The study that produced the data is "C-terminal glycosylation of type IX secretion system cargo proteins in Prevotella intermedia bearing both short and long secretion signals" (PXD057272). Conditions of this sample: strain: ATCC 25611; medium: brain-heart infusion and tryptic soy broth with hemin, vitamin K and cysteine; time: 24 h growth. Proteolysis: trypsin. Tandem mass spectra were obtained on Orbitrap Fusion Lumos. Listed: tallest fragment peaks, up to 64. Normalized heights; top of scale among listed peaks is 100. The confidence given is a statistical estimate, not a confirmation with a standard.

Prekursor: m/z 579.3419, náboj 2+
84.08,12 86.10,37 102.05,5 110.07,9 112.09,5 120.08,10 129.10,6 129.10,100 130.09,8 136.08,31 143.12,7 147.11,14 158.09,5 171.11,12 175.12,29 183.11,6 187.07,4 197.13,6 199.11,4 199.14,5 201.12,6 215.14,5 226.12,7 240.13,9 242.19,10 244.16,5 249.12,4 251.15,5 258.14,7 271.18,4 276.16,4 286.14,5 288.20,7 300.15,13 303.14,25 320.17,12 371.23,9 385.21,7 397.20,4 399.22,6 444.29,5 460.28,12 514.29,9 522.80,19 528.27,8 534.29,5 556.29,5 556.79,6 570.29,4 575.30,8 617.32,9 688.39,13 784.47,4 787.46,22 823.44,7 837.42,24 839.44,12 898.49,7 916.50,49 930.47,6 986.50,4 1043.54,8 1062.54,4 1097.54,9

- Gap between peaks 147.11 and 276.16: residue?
  That is a gap of 129.05, so it matches glutamate (E) (residue mass 129.04).

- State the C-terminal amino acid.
  Lysine (K).

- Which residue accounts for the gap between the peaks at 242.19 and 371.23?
  The spacing comes out at 129.04. That corresponds to glutamate (E), residue mass 129.04.

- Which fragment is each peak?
  147.11 is y1, 276.16 is y2, 460.28 is y4, 575.30 is y5, 688.39 is y6, 787.46 is y7, 916.50 is y8, 522.80 is y9 2+, 242.19 is b2, 371.23 is b3, 129.10 is y1-H2O, 130.09 is y1-NH3, 258.14 is y2-H2O, 898.49 is y8-H2O, 514.29 is y9-NH3 2+, 300.15 is IDA internal, 399.22 is VIDA internal, 84.08 is Imm-K-NH3, 86.10 is Imm-L/I, 102.05 is Imm-E

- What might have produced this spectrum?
  IKEVIDALEK (99%)

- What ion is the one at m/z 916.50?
  The peak at m/z 916.50 belongs to y8, i.e. the last 8 residues (EVIDALEK), charge 1+.

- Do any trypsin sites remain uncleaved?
  1, namely after K2.

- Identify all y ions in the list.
  y1, y2, y4, y5, y6, y7, y8 and y9.

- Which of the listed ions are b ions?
  b2 and b3.